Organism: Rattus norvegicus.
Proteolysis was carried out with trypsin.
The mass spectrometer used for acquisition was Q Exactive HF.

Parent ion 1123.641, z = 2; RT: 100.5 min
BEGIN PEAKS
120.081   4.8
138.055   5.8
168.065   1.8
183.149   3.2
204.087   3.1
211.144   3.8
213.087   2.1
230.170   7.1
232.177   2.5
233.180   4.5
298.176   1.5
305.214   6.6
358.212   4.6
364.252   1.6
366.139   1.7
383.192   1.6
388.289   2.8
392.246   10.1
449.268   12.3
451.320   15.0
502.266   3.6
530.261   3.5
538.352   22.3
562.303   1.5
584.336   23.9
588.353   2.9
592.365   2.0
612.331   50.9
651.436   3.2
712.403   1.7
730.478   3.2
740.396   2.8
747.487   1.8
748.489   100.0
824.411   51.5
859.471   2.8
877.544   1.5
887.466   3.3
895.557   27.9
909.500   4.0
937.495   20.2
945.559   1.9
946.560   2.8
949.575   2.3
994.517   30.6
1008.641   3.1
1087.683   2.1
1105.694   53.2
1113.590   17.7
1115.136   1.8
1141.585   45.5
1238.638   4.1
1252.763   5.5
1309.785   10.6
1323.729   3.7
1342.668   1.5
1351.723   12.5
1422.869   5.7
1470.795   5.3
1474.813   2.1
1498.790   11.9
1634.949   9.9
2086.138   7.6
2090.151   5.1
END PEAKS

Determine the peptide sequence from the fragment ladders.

Since the precursor at m/z 1123.641 has charge 2+, its neutral mass is 2245.267 Da.

y series, C-terminal residue first, counted from water plus a proton (19.018):
y1 451.320: +432.302 = K(+304.21)
y2 538.352: +87.032 = S
y3 651.436: +113.084 = L/I
y4 748.489: +97.053 = P
y5 895.557: +147.068 = F
y6 1008.641: +113.084 = L/I
y7 1105.694: +97.053 = P
y8 1252.763: +147.069 = F
y9 1309.785: +57.022 = G
y10 1422.869: +113.084 = L/I
y12 1634.949: +212.080 = a gap that could be D + P
Step from the final y ion to the whole peptide (MH+): 611.33 = a gap that could be C(+57.02) + F, after taking off the terminal +304.21

Here is the b series, read from the N-terminus and starting from a proton (1.007):
b1 392.246: +391.239 = S with the terminal +304.21
b2 449.268: +57.022 = G
b3 612.331: +163.063 = Y
b5 824.411: +212.080 = a gap that could be D + P
b6 937.495: +113.084 = L/I
b7 994.517: +57.022 = G
b8 1141.585: +147.068 = F
b9 1238.638: +97.053 = P
b10 1351.723: +113.085 = L/I
b11 1498.790: +147.067 = F

Partial sequence: (tmtpro)-SGY[212.080]LGFPLFPLSK(tmtpro). Leu and Ile weigh the same, so both are written L.

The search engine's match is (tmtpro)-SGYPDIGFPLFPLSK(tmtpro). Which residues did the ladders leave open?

PD accounts for the 212.080 gap (calc. 212.080).
Total: 2245.264 Da calculated, 2245.267 Da from the precursor.

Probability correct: 99%
Peak assignments: 120.081 F immonium; 183.149 internal-PL-CO; 211.144 internal-PL; 213.087 internal-PD; 298.176 internal-PLS; 305.214 tag ion; 358.212 internal-FPL; 364.252 a1+; 383.192 internal-PDIG; 392.246 b1+; 449.268 b2+; 451.320 y1+; 530.261 internal-PDIGF; 538.352 y2+; 584.336 a3+; 612.331 b3+; 651.436 y3+; 730.478 y4-H2O+; 748.489 y4+; 824.411 b5+; 877.544 y5-H2O+; 895.557 y5+; 909.500 a6+; 937.495 b6+; 994.517 b7+; 1008.641 y6+; 1087.683 y7-H2O+; 1105.694 y7+; 1113.590 a8+; 1115.136 parent-NH3++; 1141.585 b8+; 1238.638 b9+; 1252.763 y8+; 1309.785 y9+; 1323.729 a10+; 1351.723 b10+; 1422.869 y10+; 1470.795 a11+; 1498.790 b11+; 1634.949 y12+